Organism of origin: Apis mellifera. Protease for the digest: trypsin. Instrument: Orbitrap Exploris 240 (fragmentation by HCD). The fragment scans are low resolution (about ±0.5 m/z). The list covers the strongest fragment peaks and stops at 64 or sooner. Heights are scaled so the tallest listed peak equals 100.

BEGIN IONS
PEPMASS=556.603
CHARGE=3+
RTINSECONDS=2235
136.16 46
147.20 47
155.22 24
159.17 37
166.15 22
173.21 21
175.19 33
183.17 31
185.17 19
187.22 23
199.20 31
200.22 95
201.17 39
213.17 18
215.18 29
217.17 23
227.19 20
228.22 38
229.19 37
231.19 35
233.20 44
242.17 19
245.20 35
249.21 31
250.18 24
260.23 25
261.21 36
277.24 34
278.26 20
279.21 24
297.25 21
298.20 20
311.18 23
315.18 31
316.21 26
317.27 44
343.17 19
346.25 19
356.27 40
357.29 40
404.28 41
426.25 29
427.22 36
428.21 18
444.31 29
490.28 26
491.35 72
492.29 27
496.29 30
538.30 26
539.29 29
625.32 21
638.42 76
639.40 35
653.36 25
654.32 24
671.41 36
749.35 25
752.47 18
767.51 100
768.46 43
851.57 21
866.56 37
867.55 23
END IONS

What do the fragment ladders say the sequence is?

The precursor has m/z 556.603 and charge 3+, which gives a neutral mass of 1666.787 Da.

We read the y series from the C-terminus, starting from water plus a proton (19.018):
y1 147.20: +128.18 = K/Q
y2 260.23: +113.03 = L/I
y3 317.27: +57.04 = G
y4 404.28: +87.01 = S
y5 491.35: +87.07 = S
y6 638.42: +147.07 = F
y7 767.51: +129.09 = E
y8 866.56: +99.05 = V
From the last y ion to the whole peptide (MH+): 801.23 = a gap, left open

The b series goes from the N-terminus, and its starting value is a proton (1.007):
b2 228.22: +227.21 = a gap, perhaps A + R, or K/Q + V, or L/I + N
b3 356.27: +128.05 = K/Q
b4 427.22: +70.95 = A
b6 671.41: +244.19 = a gap, perhaps D + E, or F + P, or L/I + M, or M(+15.99) + P

b 671.41 plus y 866.56 differs from the neutral mass plus two protons by 130.83 = M

Result: [227.21](K/Q)A[244.19]MVEFSSGL(K/Q), incomplete where a mass is shown. Mass does not tell L from I, so L stands for either.

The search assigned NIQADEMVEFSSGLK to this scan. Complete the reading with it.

NI weighs 227.127, for the gap of 227.21.
DE weighs 244.070, for the gap of 244.19.
The whole peptide comes to 1666.787 Da, against 1666.787 measured.

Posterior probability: 0.99
Explained peaks: 147.20 [y1], 260.23 [y2], 317.27 [y3], 404.28 [y4], 491.35 [y5], 638.42 [y6], 767.51 [y7], 866.56 [y8], 228.22 [b2], 356.27 [b3], 427.22 [b4], 671.41 [b6], 653.36 [b6-H2O], 752.47 [b14-H2O 2+], 200.22 [a2], 492.29 [y5 isotope], 639.40 [y6 isotope], 768.46 [y7 isotope], 867.55 [y8 isotope]